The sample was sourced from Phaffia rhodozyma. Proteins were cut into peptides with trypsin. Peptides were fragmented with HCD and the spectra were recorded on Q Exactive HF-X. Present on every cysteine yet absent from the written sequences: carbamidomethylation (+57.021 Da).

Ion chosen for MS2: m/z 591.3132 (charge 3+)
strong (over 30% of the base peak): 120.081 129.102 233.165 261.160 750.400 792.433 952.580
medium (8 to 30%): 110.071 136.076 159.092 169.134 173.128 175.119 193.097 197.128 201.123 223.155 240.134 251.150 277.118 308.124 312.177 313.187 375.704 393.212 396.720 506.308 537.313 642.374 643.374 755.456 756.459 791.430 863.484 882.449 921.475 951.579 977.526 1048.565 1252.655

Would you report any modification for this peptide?
The answer is no.

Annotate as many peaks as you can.
y1 (175.119) | y2 (312.177) | y6 (750.400) | y6²⁺ (375.704) | y7 (863.484) | y8 (977.526) | y9 (1048.565) | y11 (1252.655) | b2 (201.123) | b3-H2O (240.134) | a2 (173.128) | internal SGY (308.124) | Imm-H (110.071) | Imm-F (120.081) | Imm-Y (136.076)

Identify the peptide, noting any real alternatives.
LSGYVGFANLPNQVHR
Conf.: confident
Further peaks fit a co-eluting peptide: HLIAAPSKPVLWIAPR, 3+, precursor 590.36. Ions: b2 (251.150) | b5 (506.308) | y5 (642.374) | y6 (755.456) | y8 (951.579)